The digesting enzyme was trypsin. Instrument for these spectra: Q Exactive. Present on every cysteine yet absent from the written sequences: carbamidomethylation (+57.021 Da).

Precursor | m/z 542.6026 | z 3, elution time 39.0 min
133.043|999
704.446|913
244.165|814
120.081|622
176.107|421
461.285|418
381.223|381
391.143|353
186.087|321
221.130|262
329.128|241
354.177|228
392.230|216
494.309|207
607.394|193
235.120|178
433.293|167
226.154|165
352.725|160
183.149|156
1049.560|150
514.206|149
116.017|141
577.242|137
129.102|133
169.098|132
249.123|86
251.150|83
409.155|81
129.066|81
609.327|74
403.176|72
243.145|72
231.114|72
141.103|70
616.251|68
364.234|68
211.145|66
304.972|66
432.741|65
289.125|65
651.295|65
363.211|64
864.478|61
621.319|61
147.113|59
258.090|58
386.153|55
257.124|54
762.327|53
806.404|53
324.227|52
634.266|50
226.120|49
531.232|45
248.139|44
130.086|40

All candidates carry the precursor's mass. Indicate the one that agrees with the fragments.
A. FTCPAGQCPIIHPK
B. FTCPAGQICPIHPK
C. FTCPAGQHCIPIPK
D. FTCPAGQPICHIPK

Answer: A

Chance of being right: 0.99
Labelled peaks:
* 120.081 = imm F
* 129.066 = internal AG
* 129.102 = y(1)-H2O
* 130.086 = y(1)-NH3
* 133.043 = imm C(cam)
* 141.103 = internal PA-CO
* 147.113 = y(1)
* 169.098 = internal PA
* 183.149 = internal PI-CO
* 186.087 = internal GQ
* 211.145 = internal PI
* 221.130 = a(2)
* 226.120 = internal PAG
* 226.154 = y(2)-H2O
* 231.114 = b(2)-H2O
* 235.120 = internal HP
* 244.165 = y(2)
* 249.123 = b(2)
* 251.150 = internal IH
* 257.124 = internal AGQ
* 258.090 = internal CP
* 324.227 = internal PII
* 329.128 = internal CPA
* 352.725 = y(6)²⁺
* 354.177 = internal PAGQ
* 363.211 = y(3)-H2O
* 364.234 = internal IIH
* 381.223 = y(3)
* 386.153 = internal QCP
* 391.143 = b(3)-H2O
* 409.155 = b(3)
* 432.741 = y(7)²⁺
* 461.285 = internal PIIH
* 494.309 = y(4)
* 514.206 = internal PAGQC
* 577.242 = b(5)
* 607.394 = y(5)
* 609.327 = y(11)²⁺
* 616.251 = b(6)-H2O
* 634.266 = b(6)
* 704.446 = y(6)
* 762.327 = b(7)
* 864.478 = y(7)
* 1049.560 = y(9)